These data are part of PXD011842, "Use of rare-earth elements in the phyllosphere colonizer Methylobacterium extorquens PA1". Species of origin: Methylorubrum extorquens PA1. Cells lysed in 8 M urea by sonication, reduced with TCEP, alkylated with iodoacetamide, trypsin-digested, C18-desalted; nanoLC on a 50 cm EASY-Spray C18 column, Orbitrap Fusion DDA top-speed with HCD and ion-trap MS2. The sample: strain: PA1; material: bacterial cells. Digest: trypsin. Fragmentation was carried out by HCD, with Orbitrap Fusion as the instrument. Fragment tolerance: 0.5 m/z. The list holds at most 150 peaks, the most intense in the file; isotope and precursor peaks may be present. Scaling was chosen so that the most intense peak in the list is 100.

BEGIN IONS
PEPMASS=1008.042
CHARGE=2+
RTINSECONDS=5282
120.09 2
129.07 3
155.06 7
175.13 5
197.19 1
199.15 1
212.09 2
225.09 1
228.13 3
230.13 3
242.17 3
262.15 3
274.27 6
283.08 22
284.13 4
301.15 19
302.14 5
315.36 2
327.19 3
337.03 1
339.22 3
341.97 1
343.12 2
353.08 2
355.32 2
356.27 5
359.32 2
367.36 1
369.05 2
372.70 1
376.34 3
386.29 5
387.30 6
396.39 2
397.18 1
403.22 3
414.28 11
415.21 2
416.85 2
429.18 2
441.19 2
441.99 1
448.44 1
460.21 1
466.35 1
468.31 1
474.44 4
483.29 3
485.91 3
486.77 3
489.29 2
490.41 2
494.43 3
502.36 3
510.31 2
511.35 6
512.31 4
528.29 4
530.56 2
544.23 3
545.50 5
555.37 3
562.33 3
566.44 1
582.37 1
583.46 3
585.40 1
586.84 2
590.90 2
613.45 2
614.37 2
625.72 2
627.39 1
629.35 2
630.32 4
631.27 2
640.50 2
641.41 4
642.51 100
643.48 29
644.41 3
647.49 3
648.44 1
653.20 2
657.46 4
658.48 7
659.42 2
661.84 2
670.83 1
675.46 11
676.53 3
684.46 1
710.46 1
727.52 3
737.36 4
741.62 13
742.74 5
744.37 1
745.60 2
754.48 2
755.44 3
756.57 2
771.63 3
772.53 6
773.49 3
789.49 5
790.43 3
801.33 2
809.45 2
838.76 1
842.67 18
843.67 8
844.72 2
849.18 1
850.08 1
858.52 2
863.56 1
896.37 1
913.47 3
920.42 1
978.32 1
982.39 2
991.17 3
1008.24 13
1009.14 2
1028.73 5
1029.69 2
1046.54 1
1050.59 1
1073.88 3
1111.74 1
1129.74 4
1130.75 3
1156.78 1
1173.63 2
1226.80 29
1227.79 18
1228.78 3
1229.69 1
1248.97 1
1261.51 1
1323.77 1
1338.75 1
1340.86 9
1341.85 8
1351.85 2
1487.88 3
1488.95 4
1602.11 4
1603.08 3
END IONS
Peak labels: 175.13: y1, 274.27: y2, 301.15: b3, 386.29: a4, 387.30: y3, 414.28: b4, 415.21: b4 13C, 474.44: y4, 510.31: b5-H2O, 511.35: b5-NH3, 528.29: b5, 545.50: y5, 642.51: y6, 643.48: y6 13C, 647.49: a6, 657.46: b6-H2O, 658.48: b6-NH3, 659.42: b6-NH3 13C, 675.46: b6, 676.53: b6 13C, 741.62: y7, 742.74: y7 13C, 772.53: b7-NH3, 773.49: b7-NH3 13C, 789.49: b7, 790.43: b7 13C, 842.67: y8, 843.67: y8 13C, 858.52: a8, 1028.73: y9, 1029.69: y9 13C, 1129.74: y10, 1130.75: y10 13C, 1226.80: y11, 1227.79: y11 13C, 1340.86: y12, 1341.85: y12 13C, 1487.88: y13
Top candidate: ATQINFNPTWTVPASIVR
ID confidence: 99%
Explained intensity: 58%
Bonds covered: 15 of 17
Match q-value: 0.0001
Protein: L,D-transpeptidase family protein (KEC54_08040, A0A1P8QIM4)
Protein positions: 224-241
Species: Methylorubrum extorquens
Neutral mass: 2014.069 Da
Stretches of unproven order: A1-Q3